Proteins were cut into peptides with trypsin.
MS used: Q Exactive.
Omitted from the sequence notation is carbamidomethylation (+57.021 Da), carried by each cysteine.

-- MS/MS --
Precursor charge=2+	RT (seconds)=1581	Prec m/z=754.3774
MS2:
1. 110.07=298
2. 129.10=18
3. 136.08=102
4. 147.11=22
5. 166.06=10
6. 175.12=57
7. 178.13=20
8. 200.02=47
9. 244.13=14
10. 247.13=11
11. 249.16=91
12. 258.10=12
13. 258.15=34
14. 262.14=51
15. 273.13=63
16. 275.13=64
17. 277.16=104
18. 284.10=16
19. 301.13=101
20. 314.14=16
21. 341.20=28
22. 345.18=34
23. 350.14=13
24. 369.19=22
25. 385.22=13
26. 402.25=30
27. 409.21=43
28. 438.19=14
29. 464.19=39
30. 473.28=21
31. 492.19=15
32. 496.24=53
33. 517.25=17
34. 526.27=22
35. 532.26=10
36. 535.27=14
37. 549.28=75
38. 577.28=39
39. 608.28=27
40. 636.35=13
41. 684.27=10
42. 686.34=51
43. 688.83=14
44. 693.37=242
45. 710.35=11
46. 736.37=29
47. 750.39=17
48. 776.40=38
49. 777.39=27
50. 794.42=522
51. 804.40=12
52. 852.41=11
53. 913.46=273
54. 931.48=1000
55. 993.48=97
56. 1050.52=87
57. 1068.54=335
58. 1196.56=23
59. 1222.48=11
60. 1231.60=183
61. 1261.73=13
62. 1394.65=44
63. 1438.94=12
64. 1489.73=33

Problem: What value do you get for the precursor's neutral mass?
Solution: Multiplying (m/z − 1.00728) by 2 gives a neutral mass of 1506.740 Da.

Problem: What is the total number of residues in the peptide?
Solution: Length: 13 residues.

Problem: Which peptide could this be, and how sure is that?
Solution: IYYHHTGYAGGIR
ID confidence: 0.99

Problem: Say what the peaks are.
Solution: 175.12: y1+, 402.25: y4+, 473.28: y5+, 636.35: y6+, 693.37: y7+, 794.42: y8+, 931.48: y9+, 1068.54: y10+, 1231.60: y11+, 1394.65: y12+, 277.16: b2+, 577.28: b4+, 385.22: y4-NH3+, 776.40: y8-H2O+, 777.39: y8-NH3+, 913.46: y9-H2O+, 1050.52: y10-H2O+, 688.83: y12-H2O++, 249.16: a2+, 549.28: a4+, 247.13: internal HH-CO, 273.13: internal YH-CO, 275.13: internal HH, 301.13: internal YH, 438.19: internal YHH, 464.19: internal YYH, 110.07: H immonium, 136.08: Y immonium

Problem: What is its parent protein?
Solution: Large ribosomal subunit protein uL13 (rplM, A0A0B7GQB7, Treponema phagedenis), residues 73 to 85.

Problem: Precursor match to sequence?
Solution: The calculated m/z equals 754.3757; accordingly, the error equals +2.3 ppm.

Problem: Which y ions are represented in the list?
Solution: y1, y4, y5, y6, y7, y8, y9, y10, y11 and y12.